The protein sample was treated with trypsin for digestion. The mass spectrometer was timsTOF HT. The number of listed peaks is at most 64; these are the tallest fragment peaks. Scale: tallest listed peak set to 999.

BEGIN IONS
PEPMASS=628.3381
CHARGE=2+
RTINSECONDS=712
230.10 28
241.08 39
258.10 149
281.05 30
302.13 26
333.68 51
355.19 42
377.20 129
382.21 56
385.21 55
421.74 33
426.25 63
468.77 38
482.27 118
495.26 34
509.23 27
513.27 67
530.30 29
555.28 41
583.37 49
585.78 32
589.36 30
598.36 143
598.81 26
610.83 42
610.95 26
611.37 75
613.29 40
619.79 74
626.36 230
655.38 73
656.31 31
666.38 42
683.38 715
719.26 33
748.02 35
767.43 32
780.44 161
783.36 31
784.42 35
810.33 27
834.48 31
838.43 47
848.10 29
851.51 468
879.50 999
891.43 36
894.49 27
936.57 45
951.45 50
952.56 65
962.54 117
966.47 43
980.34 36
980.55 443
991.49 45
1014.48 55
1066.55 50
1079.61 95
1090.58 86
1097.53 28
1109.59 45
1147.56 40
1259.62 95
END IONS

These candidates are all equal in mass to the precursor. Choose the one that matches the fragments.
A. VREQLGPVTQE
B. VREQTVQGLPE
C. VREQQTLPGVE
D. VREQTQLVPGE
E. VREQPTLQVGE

Best fit: A
Matches (b and y ions) = 7 for A, 2 for B, 2 for C, 3 for D and 2 for E.

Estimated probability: 99%
Interpreted peaks: 333.68 = b6-NH3^2; 382.21 = b7-NH3^2; 385.21 = b3; 482.27 = b9-NH3^2; 495.26 = b4-H2O; 513.27 = b4; 555.28 = y5-H2O; 613.29 = y6-NH3; 626.36 = b5; 683.38 = b6; 780.44 = b7; 851.51 = a8; 879.50 = b8; 962.54 = b9-H2O; 980.55 = b9; 1090.58 = b10-H2O